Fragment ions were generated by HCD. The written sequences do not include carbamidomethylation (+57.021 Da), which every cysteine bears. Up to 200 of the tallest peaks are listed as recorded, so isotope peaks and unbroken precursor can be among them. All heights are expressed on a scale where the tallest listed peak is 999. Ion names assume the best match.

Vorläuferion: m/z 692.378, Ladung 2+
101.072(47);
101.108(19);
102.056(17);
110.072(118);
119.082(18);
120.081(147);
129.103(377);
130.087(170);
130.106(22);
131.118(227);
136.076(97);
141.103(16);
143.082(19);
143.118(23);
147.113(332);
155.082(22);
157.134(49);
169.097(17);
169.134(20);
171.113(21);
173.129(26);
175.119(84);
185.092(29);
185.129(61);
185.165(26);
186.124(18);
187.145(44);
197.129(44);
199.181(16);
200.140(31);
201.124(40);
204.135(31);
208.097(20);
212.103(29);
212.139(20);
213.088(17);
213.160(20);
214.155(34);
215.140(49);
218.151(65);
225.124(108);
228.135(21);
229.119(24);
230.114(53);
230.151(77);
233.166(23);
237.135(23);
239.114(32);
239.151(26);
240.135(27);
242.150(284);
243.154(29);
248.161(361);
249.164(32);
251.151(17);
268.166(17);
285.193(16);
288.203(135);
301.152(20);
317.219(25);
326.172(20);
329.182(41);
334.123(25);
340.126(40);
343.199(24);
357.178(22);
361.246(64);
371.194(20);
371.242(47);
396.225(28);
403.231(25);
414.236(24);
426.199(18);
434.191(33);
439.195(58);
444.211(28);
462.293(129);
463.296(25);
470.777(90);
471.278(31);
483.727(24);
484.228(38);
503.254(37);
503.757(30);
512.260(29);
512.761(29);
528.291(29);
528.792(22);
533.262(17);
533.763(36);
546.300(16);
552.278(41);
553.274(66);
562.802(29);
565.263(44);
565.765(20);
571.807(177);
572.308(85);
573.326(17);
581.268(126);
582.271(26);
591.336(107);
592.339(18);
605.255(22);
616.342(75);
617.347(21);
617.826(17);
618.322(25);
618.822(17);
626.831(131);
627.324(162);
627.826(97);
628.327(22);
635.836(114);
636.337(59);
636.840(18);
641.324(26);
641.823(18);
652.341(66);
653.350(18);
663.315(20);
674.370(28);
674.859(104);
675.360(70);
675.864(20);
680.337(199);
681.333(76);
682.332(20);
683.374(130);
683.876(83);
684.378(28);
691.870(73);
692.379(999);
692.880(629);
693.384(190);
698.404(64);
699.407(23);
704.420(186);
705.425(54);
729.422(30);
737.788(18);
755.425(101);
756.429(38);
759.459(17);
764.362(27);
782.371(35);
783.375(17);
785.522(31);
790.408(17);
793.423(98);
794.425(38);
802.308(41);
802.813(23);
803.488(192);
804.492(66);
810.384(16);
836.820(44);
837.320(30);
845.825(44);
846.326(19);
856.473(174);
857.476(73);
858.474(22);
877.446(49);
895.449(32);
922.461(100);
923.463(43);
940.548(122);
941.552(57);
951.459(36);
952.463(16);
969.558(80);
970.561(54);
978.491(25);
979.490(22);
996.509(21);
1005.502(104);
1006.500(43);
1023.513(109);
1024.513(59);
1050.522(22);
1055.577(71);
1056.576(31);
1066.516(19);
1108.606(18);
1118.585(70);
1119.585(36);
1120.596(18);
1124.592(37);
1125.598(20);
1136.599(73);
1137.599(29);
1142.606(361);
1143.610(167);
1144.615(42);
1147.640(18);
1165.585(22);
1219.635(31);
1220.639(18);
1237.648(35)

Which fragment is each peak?
147.11 -> y1, 248.16 -> y2, 361.25 -> y3, 462.29 -> y4, 591.34 -> y5, 704.42 -> y6, 803.49 -> y7, 940.55 -> y8, 470.78 -> y8 2+, 1055.58 -> y9, 528.29 -> y9 2+, 1142.61 -> y10, 571.81 -> y10 2+, 635.84 -> y11 2+, 242.15 -> b2, 329.18 -> b3, 444.21 -> b4, 581.27 -> b5, 680.34 -> b6, 793.42 -> b7, 922.46 -> b8, 1023.51 -> b9, 512.26 -> b9 2+, 1136.60 -> b10, 1237.65 -> b11, 129.10 -> y1-H2O, 130.09 -> y1-NH3, 230.15 -> y2-H2O, 573.33 -> y5-H2O, 1124.59 -> y10-H2O, 562.80 -> y10-H2O 2+, 626.83 -> y11-H2O 2+, 627.32 -> y11-NH3 2+, 225.12 -> b2-NH3, 426.20 -> b4-H2O, 663.32 -> b6-NH3, 1005.50 -> b9-H2O, 503.25 -> b9-H2O 2+, 1118.59 -> b10-H2O, 1219.64 -> b11-H2O, 214.16 -> a2, 553.27 -> a5, 652.34 -> a6, 1108.61 -> a10, 683.37 -> p-H2O 2+, 692.38 -> p 2+, 185.17 -> internal-VI-CO, 187.15 -> internal-TL-CO, 197.13 -> internal-TL-H2O, 213.16 -> internal-VI, 215.14 -> internal-TL, 237.14 -> internal-HV, 340.13 -> internal-SDH, 439.20 -> internal-SDHV, 101.07 -> imm Q, 101.11 -> imm K, 102.06 -> imm E, 110.07 -> imm H, 130.11 -> y1-H2O isotope, 243.15 -> b2 isotope, 249.16 -> y2 isotope, 463.30 -> y4 isotope, 471.28 -> y8 2+ isotope, 503.76 -> b9-H2O 2+ isotope, 512.76 -> b9 2+ isotope, 528.79 -> y9 2+ isotope, 572.31 -> y10 2+ isotope, 582.27 -> b5 isotope, 592.34 -> y5 isotope, 627.83 -> y11-NH3 2+ isotope, 628.33 -> y11-NH3 2+ 2nd isotope, 636.34 -> y11 2+ isotope, 636.84 -> y11 2+ 2nd isotope, 653.35 -> a6 isotope, 683.88 -> p-H2O 2+ isotope, 684.38 -> p-H2O 2+ 2nd isotope, 692.88 -> p 2+ isotope, 693.38 -> p 2+ 2nd isotope, 705.43 -> y6 isotope, 794.43 -> b7 isotope, 804.49 -> y7 isotope, 923.46 -> b8 isotope, 941.55 -> y8 isotope, 1006.50 -> b9-H2O isotope, 1024.51 -> b9 isotope, 1056.58 -> y9 isotope, 1119.59 -> b10-H2O isotope, 1120.60 -> b10-H2O 2nd isotope, 1125.60 -> y10-H2O isotope, 1137.60 -> b10 isotope, 1143.61 -> y10 isotope, 1144.62 -> y10 2nd isotope, 1220.64 -> b11-H2O isotope

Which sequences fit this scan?
  LQSDHVIETLTK (confidence 99%)

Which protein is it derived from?
Unconventional myosin-Ic (MYO1C, O00159), residues 994 to 1005.

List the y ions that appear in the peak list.
y1, y2, y3, y4, y5, y6, y7, y8, y9, y10 and y11.